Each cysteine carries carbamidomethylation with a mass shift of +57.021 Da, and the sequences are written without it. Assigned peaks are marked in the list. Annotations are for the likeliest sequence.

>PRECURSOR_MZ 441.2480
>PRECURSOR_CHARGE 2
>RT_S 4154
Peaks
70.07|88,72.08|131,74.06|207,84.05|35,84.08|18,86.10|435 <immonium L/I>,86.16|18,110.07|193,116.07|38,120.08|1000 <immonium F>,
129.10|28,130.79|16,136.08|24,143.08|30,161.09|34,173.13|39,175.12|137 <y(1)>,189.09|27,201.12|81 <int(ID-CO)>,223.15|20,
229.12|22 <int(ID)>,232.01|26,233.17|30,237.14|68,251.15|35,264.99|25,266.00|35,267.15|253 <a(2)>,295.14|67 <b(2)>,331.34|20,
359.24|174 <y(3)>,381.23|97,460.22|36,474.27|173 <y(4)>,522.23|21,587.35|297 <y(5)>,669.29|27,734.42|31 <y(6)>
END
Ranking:
1. FFIDALR (0.99)
Modifications: none
Monoisotopic mass: 880.4807 Da
Mass error: +0.9 ppm
Bonds covered: 5 of 6
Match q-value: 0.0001
Order not shown by the fragments: A5-L6

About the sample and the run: The sample: organism: human gut metagenome; material: feces; clinical group: healthy; extract: protein fraction from sequential DNA/RNA/protein extraction, in-gel tryptic digest. Peptides were produced with trypsin as the protease. Mass spectrometer: Q Exactive HF.